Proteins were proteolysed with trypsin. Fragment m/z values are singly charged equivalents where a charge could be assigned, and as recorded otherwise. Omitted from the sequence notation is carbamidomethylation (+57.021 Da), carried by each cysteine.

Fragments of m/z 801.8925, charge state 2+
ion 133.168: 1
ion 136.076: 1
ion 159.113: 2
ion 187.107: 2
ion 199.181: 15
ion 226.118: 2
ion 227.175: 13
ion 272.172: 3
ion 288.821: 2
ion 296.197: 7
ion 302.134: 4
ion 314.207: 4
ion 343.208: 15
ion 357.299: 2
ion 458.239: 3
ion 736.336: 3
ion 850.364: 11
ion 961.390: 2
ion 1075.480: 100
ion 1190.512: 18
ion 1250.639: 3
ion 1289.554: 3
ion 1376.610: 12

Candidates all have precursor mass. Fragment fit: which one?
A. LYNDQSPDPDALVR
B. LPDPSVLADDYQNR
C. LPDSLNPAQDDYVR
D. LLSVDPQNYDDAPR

LLSVDPQNYDDAPR, candidate D.

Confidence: high, 99%
Identified fragments: 136.08 is imm(Y), 159.11 is internal-SV-CO, 187.11 is internal-SV, 199.18 is a2, 226.12 is internal-PQ, 227.18 is b2, 272.17 is y2, 296.20 is b3-H2O, 302.13 is internal-SVD, 314.21 is b3, 343.21 is y3, 458.24 is y4, 736.34 is y6, 850.36 is y7, 961.39 is y8-NH3, 1075.48 is y9, 1190.51 is y10, 1376.61 is y12